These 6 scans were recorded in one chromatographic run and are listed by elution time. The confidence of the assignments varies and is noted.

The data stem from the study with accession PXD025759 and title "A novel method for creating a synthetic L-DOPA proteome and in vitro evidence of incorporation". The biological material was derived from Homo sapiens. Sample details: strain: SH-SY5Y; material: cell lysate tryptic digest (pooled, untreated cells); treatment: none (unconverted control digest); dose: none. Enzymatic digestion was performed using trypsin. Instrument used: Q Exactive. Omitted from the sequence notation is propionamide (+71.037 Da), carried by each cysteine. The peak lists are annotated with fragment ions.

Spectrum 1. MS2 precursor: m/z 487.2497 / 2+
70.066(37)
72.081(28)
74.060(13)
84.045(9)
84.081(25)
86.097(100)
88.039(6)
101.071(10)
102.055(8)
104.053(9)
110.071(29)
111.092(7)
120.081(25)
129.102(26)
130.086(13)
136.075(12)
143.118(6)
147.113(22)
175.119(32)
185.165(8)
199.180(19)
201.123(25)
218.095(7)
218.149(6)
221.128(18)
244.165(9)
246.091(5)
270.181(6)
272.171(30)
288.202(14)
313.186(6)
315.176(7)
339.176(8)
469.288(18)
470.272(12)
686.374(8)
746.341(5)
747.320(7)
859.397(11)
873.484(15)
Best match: no peptide assigned
Measured neutral mass: 972.485 Da

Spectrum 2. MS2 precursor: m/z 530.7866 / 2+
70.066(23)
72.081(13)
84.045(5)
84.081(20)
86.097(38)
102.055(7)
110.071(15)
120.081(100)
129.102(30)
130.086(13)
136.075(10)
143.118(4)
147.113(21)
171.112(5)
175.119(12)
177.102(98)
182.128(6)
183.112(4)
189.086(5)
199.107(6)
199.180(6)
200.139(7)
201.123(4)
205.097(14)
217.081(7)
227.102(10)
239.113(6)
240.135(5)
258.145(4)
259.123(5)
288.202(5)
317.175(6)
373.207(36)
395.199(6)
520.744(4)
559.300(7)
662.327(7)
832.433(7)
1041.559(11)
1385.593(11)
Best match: unassigned
Measured neutral mass: 1059.559 Da

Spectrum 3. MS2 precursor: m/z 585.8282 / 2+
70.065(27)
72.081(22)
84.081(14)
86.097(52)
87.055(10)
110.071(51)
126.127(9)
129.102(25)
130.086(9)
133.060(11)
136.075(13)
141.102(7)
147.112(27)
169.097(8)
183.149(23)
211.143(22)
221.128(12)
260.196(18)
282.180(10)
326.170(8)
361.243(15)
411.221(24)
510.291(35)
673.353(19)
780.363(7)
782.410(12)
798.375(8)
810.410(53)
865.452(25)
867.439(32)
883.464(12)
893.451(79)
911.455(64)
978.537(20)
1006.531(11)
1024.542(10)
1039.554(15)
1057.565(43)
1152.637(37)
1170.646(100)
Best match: unknown
Measured neutral mass: 1169.642 Da

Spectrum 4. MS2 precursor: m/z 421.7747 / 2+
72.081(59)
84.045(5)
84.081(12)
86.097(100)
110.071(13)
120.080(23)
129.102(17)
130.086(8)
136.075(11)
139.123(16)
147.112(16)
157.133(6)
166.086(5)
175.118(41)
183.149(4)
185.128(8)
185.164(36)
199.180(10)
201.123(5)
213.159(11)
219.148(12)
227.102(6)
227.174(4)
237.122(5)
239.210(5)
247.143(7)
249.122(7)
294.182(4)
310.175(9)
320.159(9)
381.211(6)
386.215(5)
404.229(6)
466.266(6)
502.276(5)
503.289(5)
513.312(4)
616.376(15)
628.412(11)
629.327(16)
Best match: no confident match
Measured neutral mass: 841.535 Da

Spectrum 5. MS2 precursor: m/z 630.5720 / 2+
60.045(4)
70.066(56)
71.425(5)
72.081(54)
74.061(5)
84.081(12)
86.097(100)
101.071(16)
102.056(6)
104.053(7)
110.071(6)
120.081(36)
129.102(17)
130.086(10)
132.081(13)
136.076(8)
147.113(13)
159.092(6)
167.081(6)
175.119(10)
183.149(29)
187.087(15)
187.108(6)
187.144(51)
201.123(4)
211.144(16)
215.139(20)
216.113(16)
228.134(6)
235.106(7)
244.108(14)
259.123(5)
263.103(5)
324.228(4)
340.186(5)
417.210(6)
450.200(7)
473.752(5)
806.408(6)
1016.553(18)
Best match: no reliable match
Measured neutral mass: 1259.129 Da

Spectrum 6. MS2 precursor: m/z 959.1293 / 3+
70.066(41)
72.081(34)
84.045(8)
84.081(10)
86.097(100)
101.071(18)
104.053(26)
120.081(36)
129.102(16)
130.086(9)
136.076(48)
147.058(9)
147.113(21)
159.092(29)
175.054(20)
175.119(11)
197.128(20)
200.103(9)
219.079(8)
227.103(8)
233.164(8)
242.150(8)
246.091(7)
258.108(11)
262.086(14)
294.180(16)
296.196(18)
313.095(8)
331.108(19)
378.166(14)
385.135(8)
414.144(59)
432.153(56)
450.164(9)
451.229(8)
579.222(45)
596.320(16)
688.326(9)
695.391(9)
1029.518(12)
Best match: no reliable match
Measured neutral mass: 2874.366 Da